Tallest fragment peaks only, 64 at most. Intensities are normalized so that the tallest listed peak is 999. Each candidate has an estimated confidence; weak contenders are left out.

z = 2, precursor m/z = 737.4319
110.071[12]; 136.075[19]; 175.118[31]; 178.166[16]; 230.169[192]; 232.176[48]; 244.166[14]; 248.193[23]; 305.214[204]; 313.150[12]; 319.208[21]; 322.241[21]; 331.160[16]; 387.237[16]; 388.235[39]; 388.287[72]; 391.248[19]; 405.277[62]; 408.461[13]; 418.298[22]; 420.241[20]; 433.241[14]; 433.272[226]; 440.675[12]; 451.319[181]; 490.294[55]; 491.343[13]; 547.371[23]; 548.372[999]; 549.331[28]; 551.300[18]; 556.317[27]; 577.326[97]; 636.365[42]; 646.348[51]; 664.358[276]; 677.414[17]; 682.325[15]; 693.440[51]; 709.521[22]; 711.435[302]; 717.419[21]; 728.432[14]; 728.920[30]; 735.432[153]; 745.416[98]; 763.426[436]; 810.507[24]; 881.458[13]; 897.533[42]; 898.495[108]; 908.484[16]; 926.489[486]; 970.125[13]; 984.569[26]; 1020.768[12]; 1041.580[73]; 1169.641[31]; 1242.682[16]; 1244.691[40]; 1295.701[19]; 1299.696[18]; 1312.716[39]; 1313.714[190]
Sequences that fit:
* (tmtpro)-QGSSVYPK(tmtpro) (99%)
Modifications: a TMTpro tag on the N-terminus and a TMTpro tag on K8 | Chemical formula: C54[13C]14H110N12[15N]4O19 | Theoretical neutral mass: 1472.8484 Da | Precursor error: +0.6 ppm | Matched intensity: 77% | Organism: Mus musculus | Measured neutral mass: 1472.849 Da
Peak assignments: 136.075 imm Y, 305.214 cleaved tag, 331.160 internal-GSSV, 405.277 a1, 433.272 b1, 451.319 y1, 490.294 b2, 548.372 y2, 549.331 a3, 577.326 b3, 636.365 a4, 646.348 b4-H2O, 664.358 b4, 711.435 y3, 728.920 precursor-NH3²⁺, 735.432 a5, 745.416 b5-H2O, 763.426 b5, 810.507 y4, 897.533 y5, 898.495 a6, 908.484 b6-H2O, 926.489 b6, 984.569 y6, 1041.580 y7

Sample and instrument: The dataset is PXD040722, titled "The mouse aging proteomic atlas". Taxon: Mus musculus. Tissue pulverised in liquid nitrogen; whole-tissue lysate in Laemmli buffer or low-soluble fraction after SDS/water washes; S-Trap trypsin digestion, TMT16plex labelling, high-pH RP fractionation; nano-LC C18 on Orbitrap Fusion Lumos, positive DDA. Conditions of this sample: strain: C57BL/6J; genotype: wild type; mixed in run: ages 6, 15, 24 and 30 months. Protease used: trypsin. The instrument was Orbitrap Fusion Lumos.